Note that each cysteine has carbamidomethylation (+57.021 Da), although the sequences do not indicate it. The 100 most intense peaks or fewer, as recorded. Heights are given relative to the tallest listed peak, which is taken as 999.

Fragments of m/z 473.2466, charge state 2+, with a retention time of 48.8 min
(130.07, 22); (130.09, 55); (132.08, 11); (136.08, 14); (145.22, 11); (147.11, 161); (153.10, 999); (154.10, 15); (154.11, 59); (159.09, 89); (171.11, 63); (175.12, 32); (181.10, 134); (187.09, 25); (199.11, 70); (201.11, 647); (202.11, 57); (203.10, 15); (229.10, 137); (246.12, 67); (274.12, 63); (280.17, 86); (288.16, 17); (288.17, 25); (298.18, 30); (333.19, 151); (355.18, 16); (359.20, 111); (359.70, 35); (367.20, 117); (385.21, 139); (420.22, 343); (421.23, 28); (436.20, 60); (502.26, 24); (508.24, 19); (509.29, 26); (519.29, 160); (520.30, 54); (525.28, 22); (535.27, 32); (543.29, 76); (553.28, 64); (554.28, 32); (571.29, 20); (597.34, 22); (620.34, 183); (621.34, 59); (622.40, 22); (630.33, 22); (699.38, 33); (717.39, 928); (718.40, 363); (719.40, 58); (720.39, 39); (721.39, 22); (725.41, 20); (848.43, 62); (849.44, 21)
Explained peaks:
147.11 → y1 +K
333.19 → y2 +W
420.22 → y3 +S
519.29 → y4 +V
620.34 → y5 +T
717.39 → y6 +P
359.20 → y6^2
848.43 → y7 +M
229.10 → b2 +PM
130.09 → y1-17
502.26 → y4-17
699.38 → y6-18
201.11 → a2
171.11 → int. PT-28
181.10 → int. PT-18
199.11 → int. PT
246.12 → int. SW-28
274.12 → int. SW
280.17 → int. PTV-18
288.16 → int. TVS
298.18 → int. PTV
385.21 → int. PTVS
571.29 → int. PTVSW
159.09 → imm(W)
202.11 → a2 iso1
359.70 → y6^2 iso1
421.23 → y3 iso1
520.30 → y4 iso1
621.34 → y5 iso1
718.40 → y6 iso1
719.40 → y6 iso2
849.44 → y7 iso1
Best hit: PMPTVSWK - 99%
PTMs: none; Calculated monoisotopic mass: 944.4790 Da; Cleavages seen: 7 of 7; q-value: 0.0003; Taxon: Mus musculus; Residues the ladder does not order: none

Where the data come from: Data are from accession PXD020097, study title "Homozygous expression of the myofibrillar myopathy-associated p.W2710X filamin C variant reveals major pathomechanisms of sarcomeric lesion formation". Taxon: Mus musculus. Digestion protease: trypsin. Tandem mass spectra were obtained on Q Exactive.